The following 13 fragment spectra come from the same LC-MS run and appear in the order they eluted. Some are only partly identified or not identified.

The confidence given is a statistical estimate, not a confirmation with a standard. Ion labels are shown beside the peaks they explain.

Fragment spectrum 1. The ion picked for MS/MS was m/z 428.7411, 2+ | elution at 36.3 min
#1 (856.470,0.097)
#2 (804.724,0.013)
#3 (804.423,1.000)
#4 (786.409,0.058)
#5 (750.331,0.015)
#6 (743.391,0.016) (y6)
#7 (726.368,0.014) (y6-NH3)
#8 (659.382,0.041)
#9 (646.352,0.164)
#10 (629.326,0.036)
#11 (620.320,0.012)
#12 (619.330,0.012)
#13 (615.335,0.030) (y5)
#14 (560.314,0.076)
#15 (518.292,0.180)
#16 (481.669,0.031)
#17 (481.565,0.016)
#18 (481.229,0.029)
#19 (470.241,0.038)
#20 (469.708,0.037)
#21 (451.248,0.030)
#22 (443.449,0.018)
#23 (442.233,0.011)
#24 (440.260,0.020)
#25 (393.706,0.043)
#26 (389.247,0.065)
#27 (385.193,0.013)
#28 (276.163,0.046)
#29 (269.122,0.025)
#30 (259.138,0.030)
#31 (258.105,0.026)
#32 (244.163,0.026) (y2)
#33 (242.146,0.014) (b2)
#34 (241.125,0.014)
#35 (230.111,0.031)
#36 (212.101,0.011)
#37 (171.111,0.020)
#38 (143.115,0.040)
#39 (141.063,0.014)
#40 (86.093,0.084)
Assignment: LQEIEPK
Conf.: very likely, 90%

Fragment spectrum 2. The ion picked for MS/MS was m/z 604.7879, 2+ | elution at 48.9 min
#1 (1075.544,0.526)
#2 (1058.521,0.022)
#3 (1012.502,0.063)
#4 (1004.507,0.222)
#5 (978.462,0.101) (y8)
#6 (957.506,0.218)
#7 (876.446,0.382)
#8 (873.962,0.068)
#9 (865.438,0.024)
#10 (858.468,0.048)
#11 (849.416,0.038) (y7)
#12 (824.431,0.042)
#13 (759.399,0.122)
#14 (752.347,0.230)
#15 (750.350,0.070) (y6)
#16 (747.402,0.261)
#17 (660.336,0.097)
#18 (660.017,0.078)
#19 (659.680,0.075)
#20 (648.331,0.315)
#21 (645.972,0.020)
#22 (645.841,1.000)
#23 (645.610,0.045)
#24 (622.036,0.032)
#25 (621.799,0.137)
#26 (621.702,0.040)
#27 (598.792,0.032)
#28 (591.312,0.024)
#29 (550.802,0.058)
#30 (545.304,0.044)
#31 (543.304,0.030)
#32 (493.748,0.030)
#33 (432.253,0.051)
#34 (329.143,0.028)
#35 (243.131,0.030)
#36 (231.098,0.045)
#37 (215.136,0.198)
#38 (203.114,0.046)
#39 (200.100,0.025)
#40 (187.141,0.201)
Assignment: VMEVTEDMVR
Conf.: very likely, 90%

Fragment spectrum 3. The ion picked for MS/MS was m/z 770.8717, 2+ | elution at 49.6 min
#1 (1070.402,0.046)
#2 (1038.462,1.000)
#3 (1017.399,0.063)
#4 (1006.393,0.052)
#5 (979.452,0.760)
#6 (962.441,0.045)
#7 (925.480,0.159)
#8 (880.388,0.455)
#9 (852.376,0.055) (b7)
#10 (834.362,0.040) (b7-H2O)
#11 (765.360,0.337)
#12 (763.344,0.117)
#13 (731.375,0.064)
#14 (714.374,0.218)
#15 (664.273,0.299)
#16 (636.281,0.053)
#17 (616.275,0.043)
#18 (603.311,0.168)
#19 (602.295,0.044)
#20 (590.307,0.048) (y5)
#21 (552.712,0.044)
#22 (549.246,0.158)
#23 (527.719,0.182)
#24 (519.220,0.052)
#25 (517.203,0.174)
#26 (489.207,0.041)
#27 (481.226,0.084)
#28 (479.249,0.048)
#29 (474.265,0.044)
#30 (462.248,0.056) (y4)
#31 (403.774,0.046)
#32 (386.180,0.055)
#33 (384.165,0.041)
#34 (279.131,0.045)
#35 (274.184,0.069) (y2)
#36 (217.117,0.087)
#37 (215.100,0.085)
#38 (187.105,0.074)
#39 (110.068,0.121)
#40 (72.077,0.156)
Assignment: EIDHDLEVQGMVR
Conf.: very likely, 90%

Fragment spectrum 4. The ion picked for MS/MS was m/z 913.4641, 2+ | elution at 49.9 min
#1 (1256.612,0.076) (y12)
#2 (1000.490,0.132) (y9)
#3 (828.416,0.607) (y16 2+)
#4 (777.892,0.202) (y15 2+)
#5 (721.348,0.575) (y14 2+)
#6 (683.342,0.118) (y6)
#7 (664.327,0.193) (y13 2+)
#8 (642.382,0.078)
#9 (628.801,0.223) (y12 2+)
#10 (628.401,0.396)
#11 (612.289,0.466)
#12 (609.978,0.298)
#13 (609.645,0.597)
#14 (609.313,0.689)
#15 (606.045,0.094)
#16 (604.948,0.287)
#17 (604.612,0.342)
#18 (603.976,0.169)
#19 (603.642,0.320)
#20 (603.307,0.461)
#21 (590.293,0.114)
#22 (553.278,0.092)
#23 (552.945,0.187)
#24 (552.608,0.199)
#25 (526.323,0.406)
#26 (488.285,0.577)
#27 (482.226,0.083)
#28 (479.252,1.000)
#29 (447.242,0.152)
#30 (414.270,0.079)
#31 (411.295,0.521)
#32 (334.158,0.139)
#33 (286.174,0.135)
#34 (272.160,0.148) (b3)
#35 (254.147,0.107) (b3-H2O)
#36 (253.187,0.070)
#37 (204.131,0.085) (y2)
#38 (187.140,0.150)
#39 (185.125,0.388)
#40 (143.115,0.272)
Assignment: GITINAANASMVHQVDGK
Conf.: very likely, 90%

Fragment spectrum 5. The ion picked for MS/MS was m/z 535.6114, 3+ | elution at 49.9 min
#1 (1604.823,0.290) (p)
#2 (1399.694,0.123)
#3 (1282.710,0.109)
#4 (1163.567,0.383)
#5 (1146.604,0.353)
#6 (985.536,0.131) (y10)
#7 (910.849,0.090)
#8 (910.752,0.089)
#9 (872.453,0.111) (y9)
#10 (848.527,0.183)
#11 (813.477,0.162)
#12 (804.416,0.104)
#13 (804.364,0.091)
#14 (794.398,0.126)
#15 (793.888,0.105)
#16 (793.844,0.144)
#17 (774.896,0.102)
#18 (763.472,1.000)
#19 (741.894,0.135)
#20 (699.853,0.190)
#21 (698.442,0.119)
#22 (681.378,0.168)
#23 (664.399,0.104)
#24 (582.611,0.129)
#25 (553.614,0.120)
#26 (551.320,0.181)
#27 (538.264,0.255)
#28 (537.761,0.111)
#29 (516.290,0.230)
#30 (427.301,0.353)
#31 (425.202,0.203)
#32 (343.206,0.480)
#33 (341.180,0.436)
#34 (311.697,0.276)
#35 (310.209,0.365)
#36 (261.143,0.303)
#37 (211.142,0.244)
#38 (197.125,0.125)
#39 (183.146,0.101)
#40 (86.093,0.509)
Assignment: TAVNAYITNAPDGGIK
Conf.: toss-up, 60%

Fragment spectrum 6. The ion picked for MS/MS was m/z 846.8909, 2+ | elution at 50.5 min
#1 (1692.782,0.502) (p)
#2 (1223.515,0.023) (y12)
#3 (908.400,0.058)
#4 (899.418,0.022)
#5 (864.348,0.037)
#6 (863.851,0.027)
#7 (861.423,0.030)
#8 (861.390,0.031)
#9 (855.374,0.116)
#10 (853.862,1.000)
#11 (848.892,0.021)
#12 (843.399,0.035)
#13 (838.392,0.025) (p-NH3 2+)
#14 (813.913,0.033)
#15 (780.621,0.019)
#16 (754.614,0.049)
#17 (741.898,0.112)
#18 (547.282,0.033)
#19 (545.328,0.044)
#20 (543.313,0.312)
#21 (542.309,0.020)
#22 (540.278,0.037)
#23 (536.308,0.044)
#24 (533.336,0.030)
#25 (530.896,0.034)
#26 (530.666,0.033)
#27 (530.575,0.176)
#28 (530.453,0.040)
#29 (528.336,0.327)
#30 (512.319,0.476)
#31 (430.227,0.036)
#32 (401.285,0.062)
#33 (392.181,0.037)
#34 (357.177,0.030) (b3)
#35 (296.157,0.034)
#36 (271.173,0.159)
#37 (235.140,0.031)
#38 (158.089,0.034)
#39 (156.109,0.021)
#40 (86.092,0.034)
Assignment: DLQIEDDQGASVMGSK
Conf.: toss-up, 60%

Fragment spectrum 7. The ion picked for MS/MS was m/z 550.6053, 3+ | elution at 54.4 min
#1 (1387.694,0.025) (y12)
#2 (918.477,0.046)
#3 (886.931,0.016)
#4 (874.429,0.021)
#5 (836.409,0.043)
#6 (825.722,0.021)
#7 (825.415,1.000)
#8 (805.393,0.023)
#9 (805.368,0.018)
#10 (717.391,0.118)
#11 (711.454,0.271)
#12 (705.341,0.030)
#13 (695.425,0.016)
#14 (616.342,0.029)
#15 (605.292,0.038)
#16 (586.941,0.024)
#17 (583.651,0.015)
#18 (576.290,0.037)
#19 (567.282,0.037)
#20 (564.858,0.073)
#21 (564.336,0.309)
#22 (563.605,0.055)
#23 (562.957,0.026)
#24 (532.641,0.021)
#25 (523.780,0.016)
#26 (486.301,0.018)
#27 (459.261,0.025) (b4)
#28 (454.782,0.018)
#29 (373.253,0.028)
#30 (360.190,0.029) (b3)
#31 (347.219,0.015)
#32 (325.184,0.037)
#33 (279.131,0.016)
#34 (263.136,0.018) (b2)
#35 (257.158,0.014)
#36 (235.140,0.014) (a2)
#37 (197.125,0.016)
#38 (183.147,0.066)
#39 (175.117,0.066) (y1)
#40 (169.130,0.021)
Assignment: VYPVPYEVDQDVAR
Conf.: very likely, 90%

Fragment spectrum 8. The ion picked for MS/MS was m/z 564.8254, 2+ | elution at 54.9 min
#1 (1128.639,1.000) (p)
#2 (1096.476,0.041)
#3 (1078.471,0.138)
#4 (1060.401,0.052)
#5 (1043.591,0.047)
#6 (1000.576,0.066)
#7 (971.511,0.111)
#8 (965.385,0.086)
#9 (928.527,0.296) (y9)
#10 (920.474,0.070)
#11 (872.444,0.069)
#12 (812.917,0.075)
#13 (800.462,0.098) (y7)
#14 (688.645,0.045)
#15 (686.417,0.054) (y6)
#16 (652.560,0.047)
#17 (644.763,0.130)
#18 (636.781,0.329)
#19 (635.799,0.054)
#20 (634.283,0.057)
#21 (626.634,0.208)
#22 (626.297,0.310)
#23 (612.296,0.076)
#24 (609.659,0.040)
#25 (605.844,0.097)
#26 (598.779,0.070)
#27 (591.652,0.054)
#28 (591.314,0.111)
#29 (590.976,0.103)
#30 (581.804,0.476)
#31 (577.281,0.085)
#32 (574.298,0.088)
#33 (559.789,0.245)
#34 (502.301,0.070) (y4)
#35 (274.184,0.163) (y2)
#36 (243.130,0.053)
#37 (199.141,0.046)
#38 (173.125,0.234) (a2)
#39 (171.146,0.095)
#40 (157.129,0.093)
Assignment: SLGANAILDVR
Conf.: near certain, 99%

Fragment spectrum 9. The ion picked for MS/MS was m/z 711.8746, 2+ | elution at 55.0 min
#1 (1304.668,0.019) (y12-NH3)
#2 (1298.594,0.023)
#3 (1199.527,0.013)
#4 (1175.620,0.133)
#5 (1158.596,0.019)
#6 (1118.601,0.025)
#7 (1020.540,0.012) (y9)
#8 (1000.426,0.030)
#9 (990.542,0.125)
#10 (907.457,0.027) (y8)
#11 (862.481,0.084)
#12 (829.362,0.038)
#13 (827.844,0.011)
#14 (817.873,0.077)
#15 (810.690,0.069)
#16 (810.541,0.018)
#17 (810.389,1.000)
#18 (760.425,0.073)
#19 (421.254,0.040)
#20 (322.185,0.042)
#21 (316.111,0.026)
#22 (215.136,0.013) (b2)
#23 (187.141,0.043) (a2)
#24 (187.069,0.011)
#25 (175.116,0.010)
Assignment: TISTLDTFVNSPK
Conf.: very likely, 90%

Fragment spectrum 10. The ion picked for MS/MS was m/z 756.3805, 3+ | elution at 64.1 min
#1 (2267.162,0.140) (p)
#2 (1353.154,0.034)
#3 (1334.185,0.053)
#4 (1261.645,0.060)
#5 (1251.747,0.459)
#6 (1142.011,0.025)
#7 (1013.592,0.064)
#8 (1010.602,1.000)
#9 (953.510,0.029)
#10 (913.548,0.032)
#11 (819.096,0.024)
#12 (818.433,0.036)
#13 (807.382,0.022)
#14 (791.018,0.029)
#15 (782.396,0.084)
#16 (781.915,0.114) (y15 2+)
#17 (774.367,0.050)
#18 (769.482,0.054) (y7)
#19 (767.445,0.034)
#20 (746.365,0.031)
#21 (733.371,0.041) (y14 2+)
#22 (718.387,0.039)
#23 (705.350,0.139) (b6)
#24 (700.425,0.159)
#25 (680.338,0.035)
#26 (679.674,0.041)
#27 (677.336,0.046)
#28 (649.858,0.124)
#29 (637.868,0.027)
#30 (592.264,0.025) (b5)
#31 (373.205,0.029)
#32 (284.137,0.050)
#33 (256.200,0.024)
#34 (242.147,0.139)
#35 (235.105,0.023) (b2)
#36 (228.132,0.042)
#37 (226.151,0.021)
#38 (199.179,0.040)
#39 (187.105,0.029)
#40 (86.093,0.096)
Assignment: YADELLPDPNAGNQPVLLEAK
Conf.: very likely, 90%

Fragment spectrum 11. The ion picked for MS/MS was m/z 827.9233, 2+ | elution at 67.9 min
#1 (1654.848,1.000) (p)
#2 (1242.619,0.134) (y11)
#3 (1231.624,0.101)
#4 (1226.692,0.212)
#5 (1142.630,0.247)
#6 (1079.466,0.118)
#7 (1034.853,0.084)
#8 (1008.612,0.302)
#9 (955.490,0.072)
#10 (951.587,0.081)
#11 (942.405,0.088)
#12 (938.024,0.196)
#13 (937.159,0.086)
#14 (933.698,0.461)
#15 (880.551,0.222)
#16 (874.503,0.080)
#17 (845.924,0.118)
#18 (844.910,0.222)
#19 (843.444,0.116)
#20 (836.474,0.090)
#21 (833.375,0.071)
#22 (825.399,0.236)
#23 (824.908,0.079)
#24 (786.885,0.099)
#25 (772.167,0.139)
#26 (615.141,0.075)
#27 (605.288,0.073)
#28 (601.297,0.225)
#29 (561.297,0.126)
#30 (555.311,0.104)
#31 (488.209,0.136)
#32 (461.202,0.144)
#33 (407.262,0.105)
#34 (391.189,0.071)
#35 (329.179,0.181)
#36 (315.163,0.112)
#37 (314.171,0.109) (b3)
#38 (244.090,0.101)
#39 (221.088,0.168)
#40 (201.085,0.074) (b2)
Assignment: AEIVGDSYFQLISGR
Conf.: toss-up, 60%

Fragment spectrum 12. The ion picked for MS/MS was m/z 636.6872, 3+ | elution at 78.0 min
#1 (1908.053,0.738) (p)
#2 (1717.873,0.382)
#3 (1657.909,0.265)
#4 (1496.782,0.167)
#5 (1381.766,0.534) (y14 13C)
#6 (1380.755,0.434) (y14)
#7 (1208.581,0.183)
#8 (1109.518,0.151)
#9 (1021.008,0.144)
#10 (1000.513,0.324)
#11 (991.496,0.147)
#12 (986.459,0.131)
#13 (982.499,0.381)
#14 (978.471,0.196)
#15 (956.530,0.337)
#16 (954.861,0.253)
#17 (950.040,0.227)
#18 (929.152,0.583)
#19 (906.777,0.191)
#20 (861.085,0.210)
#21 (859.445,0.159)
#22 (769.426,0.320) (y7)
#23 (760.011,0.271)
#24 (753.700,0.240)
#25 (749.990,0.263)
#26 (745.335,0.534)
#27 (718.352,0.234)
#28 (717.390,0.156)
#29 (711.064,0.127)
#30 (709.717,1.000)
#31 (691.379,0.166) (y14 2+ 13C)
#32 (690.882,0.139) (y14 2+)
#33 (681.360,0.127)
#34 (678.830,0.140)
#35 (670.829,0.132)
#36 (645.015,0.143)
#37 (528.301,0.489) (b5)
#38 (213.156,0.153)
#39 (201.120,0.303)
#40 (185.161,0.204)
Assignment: IVSLDPAASATLYAIGAFK
Conf.: toss-up, 60%

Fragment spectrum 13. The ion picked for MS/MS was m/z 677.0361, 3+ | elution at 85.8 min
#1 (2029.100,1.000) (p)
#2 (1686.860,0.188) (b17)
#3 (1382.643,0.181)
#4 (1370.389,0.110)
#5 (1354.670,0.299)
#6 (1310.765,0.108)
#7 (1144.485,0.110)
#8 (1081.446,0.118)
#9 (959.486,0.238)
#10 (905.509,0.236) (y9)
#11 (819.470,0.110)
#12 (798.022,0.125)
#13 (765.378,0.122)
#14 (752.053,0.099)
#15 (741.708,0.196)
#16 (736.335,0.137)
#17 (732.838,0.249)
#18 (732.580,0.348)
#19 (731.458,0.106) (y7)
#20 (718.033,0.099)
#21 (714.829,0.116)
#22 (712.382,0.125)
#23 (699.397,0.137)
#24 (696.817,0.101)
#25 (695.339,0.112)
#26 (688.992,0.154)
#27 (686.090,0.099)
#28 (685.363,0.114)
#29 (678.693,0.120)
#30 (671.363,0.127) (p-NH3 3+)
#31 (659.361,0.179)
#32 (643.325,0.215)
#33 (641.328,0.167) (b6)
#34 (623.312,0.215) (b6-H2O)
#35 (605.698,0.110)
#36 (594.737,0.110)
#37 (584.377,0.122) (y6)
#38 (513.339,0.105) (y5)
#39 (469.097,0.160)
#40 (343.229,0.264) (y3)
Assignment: ENGLQVLVDGVSSFAGLPVK
Conf.: very likely, 90%

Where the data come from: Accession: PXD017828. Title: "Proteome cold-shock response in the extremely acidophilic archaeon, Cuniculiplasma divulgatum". Organism of origin: Cuniculiplasma divulgatum. The study asks how the acidophilic archaeon Cuniculiplasma divulgatum responds to a short cold shock. Triplicate exponential cultures grown at 37 °C were split; one half was placed at 0 °C for 3 h while the other half stayed at 37 °C, and intracellular proteomes were compared by label-free quantification. Sample conditions: strain: S5 (JCM 30642T); material: cells; medium: modified DSMZ medium 88. Digestion of the proteins employed trypsin.